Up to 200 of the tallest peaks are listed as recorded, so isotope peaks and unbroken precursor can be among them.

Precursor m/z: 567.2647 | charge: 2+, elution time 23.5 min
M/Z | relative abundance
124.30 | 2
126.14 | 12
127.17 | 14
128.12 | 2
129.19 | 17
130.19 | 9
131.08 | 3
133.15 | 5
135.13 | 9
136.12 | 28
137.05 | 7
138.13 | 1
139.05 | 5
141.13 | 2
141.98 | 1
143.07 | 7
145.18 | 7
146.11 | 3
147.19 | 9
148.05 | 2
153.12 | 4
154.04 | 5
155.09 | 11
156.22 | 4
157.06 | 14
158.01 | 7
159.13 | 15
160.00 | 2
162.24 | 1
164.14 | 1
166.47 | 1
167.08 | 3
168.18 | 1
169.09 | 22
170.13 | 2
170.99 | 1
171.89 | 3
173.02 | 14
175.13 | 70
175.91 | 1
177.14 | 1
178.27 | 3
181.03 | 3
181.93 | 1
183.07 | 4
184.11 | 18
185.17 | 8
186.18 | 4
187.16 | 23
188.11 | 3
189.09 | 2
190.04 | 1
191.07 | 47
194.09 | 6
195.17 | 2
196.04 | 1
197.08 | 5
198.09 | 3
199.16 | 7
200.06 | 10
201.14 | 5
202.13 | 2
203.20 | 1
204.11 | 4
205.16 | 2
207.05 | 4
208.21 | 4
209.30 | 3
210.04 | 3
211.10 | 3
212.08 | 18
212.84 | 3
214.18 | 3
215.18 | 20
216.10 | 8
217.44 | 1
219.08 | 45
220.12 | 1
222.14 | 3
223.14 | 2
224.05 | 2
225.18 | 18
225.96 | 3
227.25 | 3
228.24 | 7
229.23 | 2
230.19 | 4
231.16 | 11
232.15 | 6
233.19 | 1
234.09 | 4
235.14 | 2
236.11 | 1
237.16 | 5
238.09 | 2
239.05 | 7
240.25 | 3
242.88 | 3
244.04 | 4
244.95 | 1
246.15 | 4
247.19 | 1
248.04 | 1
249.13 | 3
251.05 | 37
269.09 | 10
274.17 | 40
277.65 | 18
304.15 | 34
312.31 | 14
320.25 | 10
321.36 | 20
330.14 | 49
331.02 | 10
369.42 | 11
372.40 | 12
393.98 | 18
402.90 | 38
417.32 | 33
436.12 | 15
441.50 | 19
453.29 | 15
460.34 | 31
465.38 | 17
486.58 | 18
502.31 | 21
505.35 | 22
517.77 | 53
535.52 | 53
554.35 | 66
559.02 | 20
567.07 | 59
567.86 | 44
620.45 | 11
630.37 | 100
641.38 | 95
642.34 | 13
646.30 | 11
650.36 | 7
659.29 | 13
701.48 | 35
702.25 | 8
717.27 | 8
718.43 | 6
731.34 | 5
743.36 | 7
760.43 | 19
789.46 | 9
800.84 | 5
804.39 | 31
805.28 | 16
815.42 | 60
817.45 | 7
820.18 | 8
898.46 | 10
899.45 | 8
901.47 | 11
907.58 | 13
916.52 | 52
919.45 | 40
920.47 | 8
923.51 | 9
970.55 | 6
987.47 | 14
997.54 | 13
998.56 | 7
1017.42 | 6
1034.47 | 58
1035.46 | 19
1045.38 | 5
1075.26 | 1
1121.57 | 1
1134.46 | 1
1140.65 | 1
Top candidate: VDDYSHIER
Certainty: 0.99
Elemental formula: C48H72N14O18 | Precursor error: -0.0 ppm | Share of listed intensity explained: 35% | Backbone bonds with an ion: 8 of 8 | Species: Mycolicibacterium smegmatis | Observed mass: 1132.515 Da | Order taken from the database: none
Explained peaks: 136.12 -> immonium Y, 175.13 -> y1, 187.16 -> a2, 197.08 -> b2-H2O, 215.18 -> b2, 277.65 -> y4 2+, 304.15 -> y2, 321.36 -> y5 2+, 330.14 -> b3, 402.90 -> y6 2+, 417.32 -> y3, 460.34 -> y7 2+, 517.77 -> y8 2+, 554.35 -> y4, 641.38 -> y5, 642.34 -> y5 M+1, 717.27 -> b6, 804.39 -> y6, 805.28 -> y6 M+1, 901.47 -> y7-H2O, 919.45 -> y7, 920.47 -> y7 M+1, 1017.42 -> y8-NH3, 1034.47 -> y8, 1035.46 -> y8 M+1

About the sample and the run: Origin (species): Mycolicibacterium smegmatis. Recorded for this sample: material: whole cells; medium: Middlebrook 7H9; time: mid-exponential phase (OD600 0.8); genotype: wild type. Proteolytic enzyme: trypsin. Instrument for these spectra: Orbitrap Fusion. The fragment scans are low resolution (about ±0.5 m/z).